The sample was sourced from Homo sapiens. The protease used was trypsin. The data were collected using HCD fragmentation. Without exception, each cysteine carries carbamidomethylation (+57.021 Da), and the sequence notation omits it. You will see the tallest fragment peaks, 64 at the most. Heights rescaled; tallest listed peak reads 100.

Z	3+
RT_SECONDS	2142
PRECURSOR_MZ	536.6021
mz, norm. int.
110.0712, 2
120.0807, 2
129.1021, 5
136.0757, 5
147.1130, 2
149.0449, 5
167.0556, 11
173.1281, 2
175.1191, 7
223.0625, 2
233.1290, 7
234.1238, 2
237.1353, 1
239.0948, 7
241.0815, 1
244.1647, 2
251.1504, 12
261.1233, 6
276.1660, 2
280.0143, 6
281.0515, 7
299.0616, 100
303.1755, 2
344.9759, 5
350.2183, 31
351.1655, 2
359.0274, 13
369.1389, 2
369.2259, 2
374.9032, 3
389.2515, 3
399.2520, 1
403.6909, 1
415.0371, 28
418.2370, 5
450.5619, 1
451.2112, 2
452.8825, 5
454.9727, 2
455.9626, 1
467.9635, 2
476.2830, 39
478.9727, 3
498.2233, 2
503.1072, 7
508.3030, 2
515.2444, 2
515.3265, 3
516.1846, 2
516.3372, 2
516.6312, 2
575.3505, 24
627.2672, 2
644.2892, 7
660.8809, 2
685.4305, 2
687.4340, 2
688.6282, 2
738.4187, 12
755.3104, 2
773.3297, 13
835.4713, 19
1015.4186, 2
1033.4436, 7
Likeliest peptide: KEEQEEPYVSLTR [99%]
PTMs: none
Elemental formula: C69H110N18O26
Mass error: +0.4 ppm
Share of listed intensity explained: 32%
Bond coverage: 9 of 12
Taxon: Homo sapiens
Residues whose order the peaks leave open: K1-Q4
Matched peaks: 136.08 = imm Y, 175.12 = y1+, 276.17 = y2+, 389.25 = y3+, 418.24 = y7++, 476.28 = y4+, 498.22 = b4-NH3+, 515.24 = b4+, 575.35 = y5+, 627.27 = b5-NH3+, 644.29 = b5+, 738.42 = y6+, 755.31 = b6-H2O+, 773.33 = b6+, 835.47 = y7+, 1033.44 = b8+